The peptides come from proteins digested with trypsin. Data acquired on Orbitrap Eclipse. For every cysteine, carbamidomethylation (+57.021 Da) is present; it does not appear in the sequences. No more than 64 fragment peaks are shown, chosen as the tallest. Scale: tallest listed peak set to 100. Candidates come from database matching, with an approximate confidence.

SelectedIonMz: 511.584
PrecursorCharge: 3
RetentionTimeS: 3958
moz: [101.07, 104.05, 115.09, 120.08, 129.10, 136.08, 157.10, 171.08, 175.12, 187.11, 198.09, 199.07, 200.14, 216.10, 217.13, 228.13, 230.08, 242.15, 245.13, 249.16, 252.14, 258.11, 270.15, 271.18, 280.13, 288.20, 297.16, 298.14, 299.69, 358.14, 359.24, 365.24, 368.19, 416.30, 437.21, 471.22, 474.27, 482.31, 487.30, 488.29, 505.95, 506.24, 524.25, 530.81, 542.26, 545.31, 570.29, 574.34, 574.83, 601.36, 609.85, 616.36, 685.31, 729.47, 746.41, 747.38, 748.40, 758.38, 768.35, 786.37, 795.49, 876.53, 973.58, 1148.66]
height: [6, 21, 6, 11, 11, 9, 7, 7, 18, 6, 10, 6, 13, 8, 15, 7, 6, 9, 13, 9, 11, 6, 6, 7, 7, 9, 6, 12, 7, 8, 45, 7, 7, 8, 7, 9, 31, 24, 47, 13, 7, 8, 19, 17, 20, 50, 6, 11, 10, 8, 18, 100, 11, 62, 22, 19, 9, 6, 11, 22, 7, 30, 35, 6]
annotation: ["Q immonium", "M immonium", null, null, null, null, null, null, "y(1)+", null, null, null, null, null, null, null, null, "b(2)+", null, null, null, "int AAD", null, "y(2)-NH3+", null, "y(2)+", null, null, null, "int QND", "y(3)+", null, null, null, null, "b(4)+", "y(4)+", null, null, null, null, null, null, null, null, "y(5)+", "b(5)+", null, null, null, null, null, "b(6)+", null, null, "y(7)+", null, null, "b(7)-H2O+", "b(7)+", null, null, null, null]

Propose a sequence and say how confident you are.
IQNDVDTMAADALR
Confidence in the match: almost certain
Likely also present: QSVASSPFLEALRK, 3+, precursor 511.62. Ions: b(2)+ 216.10, y(3)+ 416.30, y(6)+ 729.47, y(7)+ 876.53, y(8)+ 973.58